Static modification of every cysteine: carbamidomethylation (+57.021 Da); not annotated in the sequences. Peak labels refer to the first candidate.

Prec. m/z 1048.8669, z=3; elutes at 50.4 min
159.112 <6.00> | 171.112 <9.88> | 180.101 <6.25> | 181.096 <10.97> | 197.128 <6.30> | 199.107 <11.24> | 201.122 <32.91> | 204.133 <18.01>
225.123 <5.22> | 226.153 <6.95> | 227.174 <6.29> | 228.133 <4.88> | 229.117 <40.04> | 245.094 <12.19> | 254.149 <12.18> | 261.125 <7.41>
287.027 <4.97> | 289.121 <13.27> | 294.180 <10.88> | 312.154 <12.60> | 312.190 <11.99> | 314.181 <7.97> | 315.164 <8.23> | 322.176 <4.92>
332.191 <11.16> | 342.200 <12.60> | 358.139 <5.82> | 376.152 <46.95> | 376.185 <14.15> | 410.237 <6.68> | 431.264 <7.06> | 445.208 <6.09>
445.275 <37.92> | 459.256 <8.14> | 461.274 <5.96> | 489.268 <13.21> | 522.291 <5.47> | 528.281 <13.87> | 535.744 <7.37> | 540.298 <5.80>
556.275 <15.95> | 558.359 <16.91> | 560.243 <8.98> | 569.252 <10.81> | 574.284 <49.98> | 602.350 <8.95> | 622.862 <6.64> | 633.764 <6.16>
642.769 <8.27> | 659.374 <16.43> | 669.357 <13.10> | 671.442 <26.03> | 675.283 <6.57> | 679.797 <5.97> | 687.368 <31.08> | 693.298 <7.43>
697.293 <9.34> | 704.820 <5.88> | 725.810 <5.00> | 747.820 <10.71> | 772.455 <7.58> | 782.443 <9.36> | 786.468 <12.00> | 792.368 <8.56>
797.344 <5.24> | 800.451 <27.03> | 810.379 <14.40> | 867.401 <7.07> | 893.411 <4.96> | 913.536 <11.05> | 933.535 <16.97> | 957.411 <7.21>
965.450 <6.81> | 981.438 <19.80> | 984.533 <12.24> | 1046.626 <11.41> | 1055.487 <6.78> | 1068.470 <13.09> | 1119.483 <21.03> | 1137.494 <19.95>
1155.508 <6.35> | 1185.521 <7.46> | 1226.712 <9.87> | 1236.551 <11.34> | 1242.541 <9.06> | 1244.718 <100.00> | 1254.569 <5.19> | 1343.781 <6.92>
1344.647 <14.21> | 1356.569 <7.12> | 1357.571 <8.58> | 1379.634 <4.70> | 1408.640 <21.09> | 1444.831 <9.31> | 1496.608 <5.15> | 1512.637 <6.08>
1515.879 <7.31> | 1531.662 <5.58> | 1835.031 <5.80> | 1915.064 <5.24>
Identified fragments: y2+ +GK (204.133) | y3+ +Q (332.191) | y4+ +L (445.275) | y5+ +I (558.359) | y6+ +L (671.442) | y7+ +D (786.468) | y8+ +F (933.535) | y9+ +L (1046.626) | y11+ +PT (1244.718) | y11++ (622.862) | y12+ +V (1343.781) | y13+ +T (1444.831) | y14+ +A (1515.879) | b2+ +DI (229.117) | b3+ +M[Oxidation] (376.152) | b8+ (957.411) | b10+ +DL (1185.521) | b11+ +G (1242.541) | y3-H2O+ (314.181) | y3-NH3+ (315.164) | y11-H2O+ (1226.712) | b3-CH4SO+ (312.154) | b3-H2O+ (358.139) | b8-CH4SO+ (893.411) | b14-H2O+ (1512.637) | a2+ (201.122) | internal PTL-H2O (294.180) | internal PTL (312.190) | internal DLI (342.200) | internal LFD (376.185) | internal PM[Oxidation]SI (445.208) | internal PTLF (459.256) | internal LFDL (489.268) | internal PTLFD (574.284) | internal PTLFDL (687.368) | internal PM[Oxidation]SIHD (697.293)
Best match: DIM[Oxidation]PM[Oxidation]SIHDLGNSSVATVPTLFDLILQGK
Match probability: 99%
Mods: oxidation on M3 and oxidation on M5
Elemental formula: C138H226N34O45S2
Calculated monoisotopic mass: 3143.5883 Da
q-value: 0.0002
From protein: Beta-ketoacyl-acyl-carrier-protein synthase I (Fjoh_0446, A5FMT1)
Position in protein: 294-322

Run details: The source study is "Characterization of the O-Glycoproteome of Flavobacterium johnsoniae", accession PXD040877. Species of origin: Flavobacterium johnsoniae UW101. The sample: strain: UW101; material: soluble fraction; extract: SDS-PAGE gel bands, trypsin digest. The proteins underwent trypsin digestion. Instrument: Orbitrap Fusion Lumos.